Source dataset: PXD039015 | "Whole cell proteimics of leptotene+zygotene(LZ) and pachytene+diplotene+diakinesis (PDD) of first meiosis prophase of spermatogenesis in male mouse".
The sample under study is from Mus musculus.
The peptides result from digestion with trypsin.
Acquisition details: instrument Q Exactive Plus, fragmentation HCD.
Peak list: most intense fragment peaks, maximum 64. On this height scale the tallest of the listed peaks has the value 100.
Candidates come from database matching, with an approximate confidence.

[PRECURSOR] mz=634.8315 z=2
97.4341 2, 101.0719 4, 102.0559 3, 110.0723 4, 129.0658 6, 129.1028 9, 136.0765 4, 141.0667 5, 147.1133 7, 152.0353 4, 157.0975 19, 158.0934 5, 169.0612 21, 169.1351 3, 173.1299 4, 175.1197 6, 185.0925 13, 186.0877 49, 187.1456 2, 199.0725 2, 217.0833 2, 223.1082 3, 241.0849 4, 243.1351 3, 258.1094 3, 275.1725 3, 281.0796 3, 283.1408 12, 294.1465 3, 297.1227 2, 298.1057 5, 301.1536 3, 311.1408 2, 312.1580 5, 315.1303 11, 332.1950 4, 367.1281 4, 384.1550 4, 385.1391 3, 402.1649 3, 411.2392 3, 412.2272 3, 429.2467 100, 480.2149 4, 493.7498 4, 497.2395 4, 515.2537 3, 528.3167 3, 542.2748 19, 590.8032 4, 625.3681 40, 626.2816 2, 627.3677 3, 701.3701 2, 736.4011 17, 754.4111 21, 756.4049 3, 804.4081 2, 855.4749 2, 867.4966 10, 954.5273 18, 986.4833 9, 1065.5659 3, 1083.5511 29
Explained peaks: y1 +K (147.1133); y2 +Q (275.1725); y3 +G (332.1950); y4 +P (429.2467); y5 +V (528.3167); y6 +P (625.3681); y7 +E (754.4111); y8 +I (867.4966); y9 +S (954.5273); b2 +GQ (186.0877); b3 +E (315.1303); b4 +S (402.1649); y1-H2O (129.1028); y4-H2O (411.2392); y7-H2O (736.4011); y10-H2O (1065.5659); b2-NH3 (169.0612); b3-H2O (297.1227); b3-NH3 (298.1057); b4-H2O (384.1550); b4-NH3 (385.1391); b5-H2O (497.2395); b6-H2O (626.2816); a2 (158.0934); internal ES-H2O (199.0725); internal ES (217.0833); internal IE (243.1351); internal QE (258.1094); internal PGQ (283.1408); Q immonium (101.0719); E immonium (102.0559)
Sequence: GQESIEPVPGQK [firm]
Formula: C54H89N15O20 | Theoretical neutral mass: 1267.6408 Da | Precursor error: +6.0 ppm | Intensity explained: 67% | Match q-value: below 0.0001 | Stretches of unproven order: G1-Q2